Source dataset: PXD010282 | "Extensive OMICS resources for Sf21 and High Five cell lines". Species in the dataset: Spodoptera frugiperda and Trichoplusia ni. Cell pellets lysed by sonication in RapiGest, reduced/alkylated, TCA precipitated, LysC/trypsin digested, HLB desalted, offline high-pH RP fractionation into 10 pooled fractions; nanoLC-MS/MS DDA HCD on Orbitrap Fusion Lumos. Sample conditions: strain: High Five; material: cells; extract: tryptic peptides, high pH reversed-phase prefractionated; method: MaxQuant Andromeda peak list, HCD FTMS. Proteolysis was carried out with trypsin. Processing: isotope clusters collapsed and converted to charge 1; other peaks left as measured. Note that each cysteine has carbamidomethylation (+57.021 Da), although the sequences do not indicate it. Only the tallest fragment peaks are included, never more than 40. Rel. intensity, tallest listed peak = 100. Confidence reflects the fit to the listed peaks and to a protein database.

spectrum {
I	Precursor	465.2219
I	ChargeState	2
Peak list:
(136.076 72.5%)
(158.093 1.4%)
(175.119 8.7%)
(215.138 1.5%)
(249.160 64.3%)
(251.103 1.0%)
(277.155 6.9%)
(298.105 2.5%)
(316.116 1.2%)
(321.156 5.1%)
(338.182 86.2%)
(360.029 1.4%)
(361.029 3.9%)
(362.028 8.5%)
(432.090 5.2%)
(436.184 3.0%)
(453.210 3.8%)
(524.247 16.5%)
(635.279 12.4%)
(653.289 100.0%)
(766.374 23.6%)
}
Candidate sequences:
* YIEADYR - very high, 99%
Elemental formula: C42H60N10O14
Theoretical neutral mass: 928.4290 Da
Bonds covered: 6 of 6
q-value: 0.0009
Observed mass: 928.429 Da
Stretches of unproven order: none
Peaks accounted for:
mz,ion
136.076,immonium Y
158.093,y1-NH3
175.119,y1
249.160,a2
277.155,b2
298.105,int(EAD-H2O)
316.116,int(EAD)
321.156,y2-NH3
338.182,y2
436.184,y3-NH3
453.210,y3
524.247,y4
635.279,y5-H2O
653.289,y5
766.374,y6